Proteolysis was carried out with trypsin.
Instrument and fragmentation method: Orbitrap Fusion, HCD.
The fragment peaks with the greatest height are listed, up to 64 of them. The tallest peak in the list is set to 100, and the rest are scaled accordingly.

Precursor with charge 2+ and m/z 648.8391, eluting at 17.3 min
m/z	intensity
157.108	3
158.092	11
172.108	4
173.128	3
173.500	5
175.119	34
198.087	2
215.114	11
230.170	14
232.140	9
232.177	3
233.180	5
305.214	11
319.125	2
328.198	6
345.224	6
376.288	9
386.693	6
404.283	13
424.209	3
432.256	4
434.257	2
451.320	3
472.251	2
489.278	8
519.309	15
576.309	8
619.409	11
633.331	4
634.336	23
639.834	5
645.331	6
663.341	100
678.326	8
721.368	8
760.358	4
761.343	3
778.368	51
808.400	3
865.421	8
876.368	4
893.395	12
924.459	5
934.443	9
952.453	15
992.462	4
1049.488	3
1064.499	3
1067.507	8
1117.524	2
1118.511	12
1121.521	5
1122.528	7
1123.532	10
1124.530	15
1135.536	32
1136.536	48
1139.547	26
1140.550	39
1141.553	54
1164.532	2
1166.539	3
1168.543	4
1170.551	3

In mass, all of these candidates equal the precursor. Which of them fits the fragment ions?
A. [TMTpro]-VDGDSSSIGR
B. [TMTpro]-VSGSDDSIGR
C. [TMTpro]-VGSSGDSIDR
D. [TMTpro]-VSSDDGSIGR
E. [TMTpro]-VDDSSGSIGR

Best fit: E
b and y ion matches: 10 for A, 8 for B, 3 for C, 10 for D and 16 for E.

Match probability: 0.99
Peak assignments: 157.108 = y1-H2O; 158.092 = y1-NH3; 175.119 = y1; 215.114 = y2-NH3; 232.140 = y2; 305.214 = intact tag; 319.125 = int SSGS; 328.198 = y3-NH3; 345.224 = y3; 376.288 = a1; 404.283 = b1; 432.256 = y4; 472.251 = y5-NH3; 489.278 = y5; 519.309 = b2; 576.309 = y6; 634.336 = b3; 639.834 = p-H2O^2; 645.331 = y7-H2O; 663.341 = y7; 721.368 = b4; 760.358 = y8-H2O; 761.343 = y8-NH3; 778.368 = y8; 808.400 = b5; 865.421 = b6; 876.368 = y9-NH3; 893.395 = y9; 924.459 = a7; 934.443 = b7-H2O; 952.453 = b7